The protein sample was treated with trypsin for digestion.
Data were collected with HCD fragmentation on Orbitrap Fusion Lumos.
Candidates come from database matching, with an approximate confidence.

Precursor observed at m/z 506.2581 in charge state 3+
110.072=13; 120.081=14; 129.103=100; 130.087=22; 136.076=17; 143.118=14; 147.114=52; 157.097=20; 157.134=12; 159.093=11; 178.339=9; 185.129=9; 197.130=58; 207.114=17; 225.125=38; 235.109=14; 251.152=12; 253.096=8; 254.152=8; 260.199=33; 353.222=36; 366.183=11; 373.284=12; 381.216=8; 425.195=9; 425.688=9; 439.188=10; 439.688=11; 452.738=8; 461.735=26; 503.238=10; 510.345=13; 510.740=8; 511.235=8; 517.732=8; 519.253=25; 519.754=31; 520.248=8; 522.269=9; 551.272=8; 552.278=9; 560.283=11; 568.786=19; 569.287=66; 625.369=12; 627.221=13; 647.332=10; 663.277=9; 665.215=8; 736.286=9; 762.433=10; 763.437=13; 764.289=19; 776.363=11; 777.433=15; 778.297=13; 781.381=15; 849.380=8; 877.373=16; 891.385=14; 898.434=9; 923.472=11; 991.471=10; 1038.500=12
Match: [Gln->pyro-Glu]-QLGVVDC[Carbamidomethyl]HDHLIK
Confidence in the match: high
Molecular formula: C66H105N19O20S
Theoretical neutral mass: 1515.7504 Da
Bonds covered: 10 of 12
Measured neutral mass: 1515.752 Da
Residues whose order the peaks leave open: Q1-L2, G3-V4
Assigned peaks: [(147.114, "y1"), (260.199, "y2"), (373.284, "y3"), (510.345, "y4"), (625.369, "y5"), (762.433, "y6"), (461.735, "y7^2"), (519.253, "y8^2"), (568.786, "y9^2"), (225.125, "b2"), (381.216, "b4"), (129.103, "y1-H2O"), (130.087, "y1-NH3"), (510.740, "y8-NH3^2"), (207.114, "b2-H2O"), (197.130, "a2"), (254.152, "a3"), (353.222, "a4"), (366.183, "DHL internal"), (503.238, "HDHL internal"), (110.072, "H immonium"), (519.754, "y8^2 13C")]